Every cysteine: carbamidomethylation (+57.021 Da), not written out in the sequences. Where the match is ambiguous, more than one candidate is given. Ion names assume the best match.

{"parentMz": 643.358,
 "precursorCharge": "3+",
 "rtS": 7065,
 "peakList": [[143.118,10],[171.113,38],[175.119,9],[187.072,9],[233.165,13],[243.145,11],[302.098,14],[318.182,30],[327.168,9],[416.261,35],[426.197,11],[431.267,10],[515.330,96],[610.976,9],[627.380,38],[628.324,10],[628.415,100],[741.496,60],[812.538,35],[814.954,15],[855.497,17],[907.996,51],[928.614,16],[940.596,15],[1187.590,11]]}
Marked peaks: y1 +R (175.119), y3 +QI (416.261), y4 +V (515.330), y5 +L (628.415), y6 +L (741.496), y7 +A (812.538), y8 +Q (940.596), y13^2 (814.954), y15^2 +GE (907.996), b2 +LG (171.113), a2 (143.118), GE internal (187.072), NK internal (243.145), GED internal (302.098)
Sequences that fit:
* LGEDLNKW(diox)QALLVQIR | 85%
PTMs: dioxidation on W8; Elemental formula: C86H142N24O26; Monoisotopic mass: 1927.0527 Da; Bond coverage: 10 of 15; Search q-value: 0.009; Observed mass: 1927.052 Da

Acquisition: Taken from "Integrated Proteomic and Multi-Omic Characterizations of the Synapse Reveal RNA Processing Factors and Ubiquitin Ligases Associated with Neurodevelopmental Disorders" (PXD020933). Organisms in this study: Homo sapiens and Mus musculus. Experimental condition: material: fetal cortex; time: third trimester; extract: postsynaptic density fraction. Protease: trypsin. The instrument was Q Exactive, and the fragmentation method was HCD.